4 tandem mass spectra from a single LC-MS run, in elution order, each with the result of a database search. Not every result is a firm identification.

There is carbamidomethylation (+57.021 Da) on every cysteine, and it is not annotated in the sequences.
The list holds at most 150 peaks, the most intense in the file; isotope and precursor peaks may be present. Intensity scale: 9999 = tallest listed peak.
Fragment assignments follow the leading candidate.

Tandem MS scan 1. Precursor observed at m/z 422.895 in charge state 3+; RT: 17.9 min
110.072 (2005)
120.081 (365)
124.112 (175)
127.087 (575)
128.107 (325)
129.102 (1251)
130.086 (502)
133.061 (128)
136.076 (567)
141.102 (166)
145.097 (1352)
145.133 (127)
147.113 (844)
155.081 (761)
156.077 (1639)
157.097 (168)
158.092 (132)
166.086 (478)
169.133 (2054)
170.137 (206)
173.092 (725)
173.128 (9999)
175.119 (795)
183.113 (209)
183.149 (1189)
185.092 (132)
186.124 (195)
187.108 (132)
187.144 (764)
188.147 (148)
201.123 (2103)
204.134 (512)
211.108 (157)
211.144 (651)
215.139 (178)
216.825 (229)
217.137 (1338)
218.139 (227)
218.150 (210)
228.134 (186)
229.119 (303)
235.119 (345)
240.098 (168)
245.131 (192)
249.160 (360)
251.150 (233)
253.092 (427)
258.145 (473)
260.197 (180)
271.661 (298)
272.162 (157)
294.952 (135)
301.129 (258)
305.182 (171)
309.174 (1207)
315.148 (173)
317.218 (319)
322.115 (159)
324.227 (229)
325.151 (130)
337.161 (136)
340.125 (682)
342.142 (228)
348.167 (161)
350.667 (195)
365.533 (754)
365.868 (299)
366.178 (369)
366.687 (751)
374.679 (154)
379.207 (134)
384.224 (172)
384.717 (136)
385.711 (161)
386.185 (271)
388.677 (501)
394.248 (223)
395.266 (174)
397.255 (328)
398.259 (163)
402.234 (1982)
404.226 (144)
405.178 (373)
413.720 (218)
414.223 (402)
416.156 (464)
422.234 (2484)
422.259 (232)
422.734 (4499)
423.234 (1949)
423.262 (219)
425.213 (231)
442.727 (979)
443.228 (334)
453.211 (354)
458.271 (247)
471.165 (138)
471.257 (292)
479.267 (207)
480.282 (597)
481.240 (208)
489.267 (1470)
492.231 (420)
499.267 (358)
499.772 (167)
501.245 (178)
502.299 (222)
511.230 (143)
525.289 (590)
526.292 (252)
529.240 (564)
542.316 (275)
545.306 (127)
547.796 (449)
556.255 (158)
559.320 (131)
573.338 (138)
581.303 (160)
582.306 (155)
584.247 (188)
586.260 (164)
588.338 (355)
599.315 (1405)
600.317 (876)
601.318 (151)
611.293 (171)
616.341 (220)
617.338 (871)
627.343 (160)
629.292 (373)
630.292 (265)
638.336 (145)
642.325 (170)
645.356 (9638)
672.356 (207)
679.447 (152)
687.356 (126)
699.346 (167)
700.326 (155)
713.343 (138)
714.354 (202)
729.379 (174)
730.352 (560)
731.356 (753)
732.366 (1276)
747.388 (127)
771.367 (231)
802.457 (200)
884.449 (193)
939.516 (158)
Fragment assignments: 156.077 y1 +H; 492.231 y5; 629.292 y6 +H; 315.148 y6²⁺; 700.326 y7 +A; 350.667 y7²⁺; 771.367 y8 +A; 386.185 y8²⁺; 884.449 y9 +L; 442.727 y9²⁺; 499.267 y10²⁺ +I; 547.796 y11²⁺ +P; 365.533 y11³⁺; 173.092 b2 +TA; 155.081 b2-H2O; 145.097 a2; 110.072 imm H; 365.868 y11³⁺ 13C; 443.228 y9²⁺ 13C; 499.772 y10²⁺ 13C; 630.292 y6 13C
Peptide candidates:
1) TAPILAAHGAAHH (strong)
Termini: one end was not made by the enzyme | Residues whose order the peaks leave open: T1-A2, G9-H12

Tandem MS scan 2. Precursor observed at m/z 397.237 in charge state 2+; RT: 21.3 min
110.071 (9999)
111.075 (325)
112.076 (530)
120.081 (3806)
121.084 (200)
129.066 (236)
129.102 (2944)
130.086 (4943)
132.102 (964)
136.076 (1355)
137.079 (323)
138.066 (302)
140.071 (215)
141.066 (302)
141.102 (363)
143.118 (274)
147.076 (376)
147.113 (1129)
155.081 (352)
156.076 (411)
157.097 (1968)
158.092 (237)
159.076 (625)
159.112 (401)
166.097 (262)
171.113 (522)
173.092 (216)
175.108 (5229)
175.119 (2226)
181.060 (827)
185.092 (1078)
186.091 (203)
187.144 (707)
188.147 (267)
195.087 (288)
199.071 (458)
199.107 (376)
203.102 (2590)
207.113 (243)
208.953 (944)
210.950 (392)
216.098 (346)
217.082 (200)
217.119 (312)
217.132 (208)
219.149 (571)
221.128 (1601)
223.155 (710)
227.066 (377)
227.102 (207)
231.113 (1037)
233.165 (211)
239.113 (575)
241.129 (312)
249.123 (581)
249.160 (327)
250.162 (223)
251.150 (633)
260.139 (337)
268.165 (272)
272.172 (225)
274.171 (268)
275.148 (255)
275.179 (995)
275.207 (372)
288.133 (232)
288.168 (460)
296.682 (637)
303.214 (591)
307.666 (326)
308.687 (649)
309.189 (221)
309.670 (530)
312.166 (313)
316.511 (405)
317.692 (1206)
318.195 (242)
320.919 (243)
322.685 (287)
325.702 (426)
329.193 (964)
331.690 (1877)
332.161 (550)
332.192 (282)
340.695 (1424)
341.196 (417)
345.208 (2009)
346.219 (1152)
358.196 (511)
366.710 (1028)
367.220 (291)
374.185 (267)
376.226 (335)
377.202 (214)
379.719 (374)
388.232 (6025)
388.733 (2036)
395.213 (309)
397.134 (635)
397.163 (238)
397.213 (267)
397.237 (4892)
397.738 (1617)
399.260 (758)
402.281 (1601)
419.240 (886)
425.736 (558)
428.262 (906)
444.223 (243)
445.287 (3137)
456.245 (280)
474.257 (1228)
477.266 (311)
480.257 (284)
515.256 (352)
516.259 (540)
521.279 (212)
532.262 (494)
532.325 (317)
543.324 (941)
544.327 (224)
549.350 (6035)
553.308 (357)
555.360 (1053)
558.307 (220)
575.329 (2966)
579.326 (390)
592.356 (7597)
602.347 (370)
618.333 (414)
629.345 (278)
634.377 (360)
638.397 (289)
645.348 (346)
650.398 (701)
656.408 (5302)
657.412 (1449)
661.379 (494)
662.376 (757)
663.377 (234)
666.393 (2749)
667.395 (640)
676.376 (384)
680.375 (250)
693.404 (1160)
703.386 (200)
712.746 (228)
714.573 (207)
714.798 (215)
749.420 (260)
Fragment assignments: 132.102 y1 +L; 399.260 y4 +PGL; 555.360 y5 +R; 656.408 y6 +T; 239.113 b2 +HT; 395.213 b3 +R; 275.148 b5²⁺ +PG; 662.376 b6 +L; 331.690 b6²⁺; 638.397 y6-H2O; 377.202 b3-H2O; 474.257 b4-H2O; 532.262 b5-NH3; 645.348 b6-NH3; 322.685 b6-H2O²⁺; 367.220 a3; 634.377 a6; 388.232 parent-H2O²⁺; 397.237 parent²⁺; 268.165 internal PGL; 110.071 imm H; 111.075 imm H 13C; 332.192 b6²⁺ 13C; 388.733 parent-H2O²⁺ 13C; 397.738 parent²⁺ 13C; 657.412 y6 13C; 663.377 b6 13C
Peptide candidates:
1) HTRPGLL (very weak)

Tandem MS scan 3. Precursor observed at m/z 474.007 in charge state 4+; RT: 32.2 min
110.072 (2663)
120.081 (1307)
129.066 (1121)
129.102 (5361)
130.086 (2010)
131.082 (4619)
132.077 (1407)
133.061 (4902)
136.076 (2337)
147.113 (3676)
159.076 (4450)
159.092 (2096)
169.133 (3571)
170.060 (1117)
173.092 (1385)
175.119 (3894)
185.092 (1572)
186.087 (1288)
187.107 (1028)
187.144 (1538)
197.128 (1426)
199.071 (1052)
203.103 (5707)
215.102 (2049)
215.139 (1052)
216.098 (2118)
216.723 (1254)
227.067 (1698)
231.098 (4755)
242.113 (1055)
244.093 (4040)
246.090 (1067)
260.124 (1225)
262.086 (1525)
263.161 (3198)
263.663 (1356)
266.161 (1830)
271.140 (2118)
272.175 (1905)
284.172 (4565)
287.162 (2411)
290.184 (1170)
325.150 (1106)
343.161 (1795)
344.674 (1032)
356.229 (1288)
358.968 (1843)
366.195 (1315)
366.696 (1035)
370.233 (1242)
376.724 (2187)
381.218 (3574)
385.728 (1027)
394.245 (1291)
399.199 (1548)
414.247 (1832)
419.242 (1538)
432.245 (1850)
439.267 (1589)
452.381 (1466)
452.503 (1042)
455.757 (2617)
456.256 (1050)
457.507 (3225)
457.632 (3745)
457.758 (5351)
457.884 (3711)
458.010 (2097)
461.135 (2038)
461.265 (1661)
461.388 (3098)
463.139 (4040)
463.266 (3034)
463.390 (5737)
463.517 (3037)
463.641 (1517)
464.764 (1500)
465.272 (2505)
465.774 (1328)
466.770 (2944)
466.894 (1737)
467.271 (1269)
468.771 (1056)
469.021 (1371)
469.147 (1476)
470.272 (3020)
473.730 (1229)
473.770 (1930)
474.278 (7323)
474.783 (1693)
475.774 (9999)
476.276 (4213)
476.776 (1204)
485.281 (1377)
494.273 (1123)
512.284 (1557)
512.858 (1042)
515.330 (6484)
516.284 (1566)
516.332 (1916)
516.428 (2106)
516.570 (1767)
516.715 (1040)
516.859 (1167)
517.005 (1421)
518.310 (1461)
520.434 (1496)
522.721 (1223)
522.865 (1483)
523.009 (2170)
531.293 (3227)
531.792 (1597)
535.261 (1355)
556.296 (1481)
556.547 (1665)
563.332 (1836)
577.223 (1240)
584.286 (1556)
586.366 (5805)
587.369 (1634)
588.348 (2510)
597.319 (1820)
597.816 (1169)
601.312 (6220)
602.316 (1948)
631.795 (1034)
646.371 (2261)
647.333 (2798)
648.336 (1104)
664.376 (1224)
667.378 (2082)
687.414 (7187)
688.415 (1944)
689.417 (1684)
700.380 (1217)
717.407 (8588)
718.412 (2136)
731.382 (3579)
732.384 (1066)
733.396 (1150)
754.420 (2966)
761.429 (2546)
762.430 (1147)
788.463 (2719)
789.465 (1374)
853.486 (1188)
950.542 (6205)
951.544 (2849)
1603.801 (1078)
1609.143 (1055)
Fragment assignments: 147.113 y1 +K; 284.172 y2 +H; 399.199 y3 +D; 512.284 y4 +I; 754.420 y5 +K[GG]; 853.486 y6 +V; 950.542 y7 +P; 475.774 y7²⁺; 597.319 y9²⁺ +DQ; 356.229 b2 +LK[GG]; 470.272 b3 +N; 601.312 b4 +M; 700.380 b5 +V; 129.102 y1-H2O; 130.086 y1-NH3; 266.161 y2-H2O; 494.273 y4-H2O; 466.770 y7-H2O²⁺; 531.293 y8-NH3²⁺; 584.286 b4-NH3; 343.161 internal VDQ; 439.267 internal PVK[GG]; 667.378 internal PVK[GG]ID; 110.072 imm H; 467.271 y7-H2O²⁺ 13C; 476.276 y7²⁺ 13C; 476.776 y7²⁺ 13C2; 531.792 y8-NH3²⁺ 13C; 597.816 y9²⁺ 13C; 602.316 b4 13C; 951.544 y7 13C
Peptide candidates:
1) LK[GG]NMVDQPVK[GG]IDHK (strong)
Residues whose order the peaks leave open: L1-K2, D6-Q7

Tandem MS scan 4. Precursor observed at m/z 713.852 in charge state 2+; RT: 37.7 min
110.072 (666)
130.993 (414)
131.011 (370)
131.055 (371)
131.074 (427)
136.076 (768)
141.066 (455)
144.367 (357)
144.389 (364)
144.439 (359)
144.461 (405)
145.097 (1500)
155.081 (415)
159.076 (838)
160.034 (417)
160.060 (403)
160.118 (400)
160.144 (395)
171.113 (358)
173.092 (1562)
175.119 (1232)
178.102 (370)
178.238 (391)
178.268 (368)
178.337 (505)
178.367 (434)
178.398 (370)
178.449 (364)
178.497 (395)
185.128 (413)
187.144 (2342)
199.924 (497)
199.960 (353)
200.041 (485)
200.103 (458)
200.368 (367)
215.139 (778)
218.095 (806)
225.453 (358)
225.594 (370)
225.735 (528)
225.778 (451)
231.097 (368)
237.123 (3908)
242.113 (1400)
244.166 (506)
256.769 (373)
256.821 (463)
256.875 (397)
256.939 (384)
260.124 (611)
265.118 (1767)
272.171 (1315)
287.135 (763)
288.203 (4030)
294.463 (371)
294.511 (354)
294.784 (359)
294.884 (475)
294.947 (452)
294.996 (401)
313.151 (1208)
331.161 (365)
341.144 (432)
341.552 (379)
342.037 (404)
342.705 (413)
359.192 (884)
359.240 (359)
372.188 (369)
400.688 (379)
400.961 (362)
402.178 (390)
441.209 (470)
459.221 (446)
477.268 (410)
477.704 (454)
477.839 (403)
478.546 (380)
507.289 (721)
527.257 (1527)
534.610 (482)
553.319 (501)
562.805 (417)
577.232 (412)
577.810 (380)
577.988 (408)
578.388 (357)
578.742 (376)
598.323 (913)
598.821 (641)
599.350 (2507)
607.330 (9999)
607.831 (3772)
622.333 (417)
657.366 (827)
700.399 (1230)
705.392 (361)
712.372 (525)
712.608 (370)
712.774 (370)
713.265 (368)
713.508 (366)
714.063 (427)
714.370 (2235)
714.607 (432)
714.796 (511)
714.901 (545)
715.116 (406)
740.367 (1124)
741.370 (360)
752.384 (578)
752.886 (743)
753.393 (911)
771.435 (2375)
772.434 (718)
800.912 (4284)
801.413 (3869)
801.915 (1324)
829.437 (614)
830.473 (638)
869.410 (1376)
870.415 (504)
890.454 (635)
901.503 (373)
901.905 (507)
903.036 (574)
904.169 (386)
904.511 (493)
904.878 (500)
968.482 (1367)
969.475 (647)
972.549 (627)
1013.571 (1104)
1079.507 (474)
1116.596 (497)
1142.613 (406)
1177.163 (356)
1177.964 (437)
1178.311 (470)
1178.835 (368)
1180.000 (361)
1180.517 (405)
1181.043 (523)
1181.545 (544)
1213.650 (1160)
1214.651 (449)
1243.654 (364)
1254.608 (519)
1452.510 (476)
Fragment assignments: 527.257 y5; 740.367 y8 +GGV; 869.410 y9 +E; 968.482 y10 +V; 1254.608 y13 +SAQ; 173.092 b2 +TA; 260.124 b3 +S; 331.161 b4 +A; 459.221 b5 +Q; 372.188 y4-H2O; 1079.507 y11-NH3; 155.081 b2-H2O; 242.113 b3-H2O; 313.151 b4-H2O; 441.209 b5-H2O; 145.097 a2; 110.072 imm H; 741.370 y8 13C; 870.415 y9 13C
Peptide candidates:
1) TASAQVEGGVHGLNS (strong)
Termini: one end was not made by the enzyme | Residues whose order the peaks leave open: T1-A2, G8-V10, H11-S15

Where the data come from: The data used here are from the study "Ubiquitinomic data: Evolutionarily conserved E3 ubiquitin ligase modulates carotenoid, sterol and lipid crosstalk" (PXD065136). The sample was sourced from Phaffia rhodozyma. The sample: strain: CBS 6938; material: cells; time: 12 h culture; extract: K-ε-GG ubiquitin remnant peptide enrichment. The enzyme used for digestion was trypsin. The fragmentation method was HCD, and the measurements were made on Q Exactive HF-X.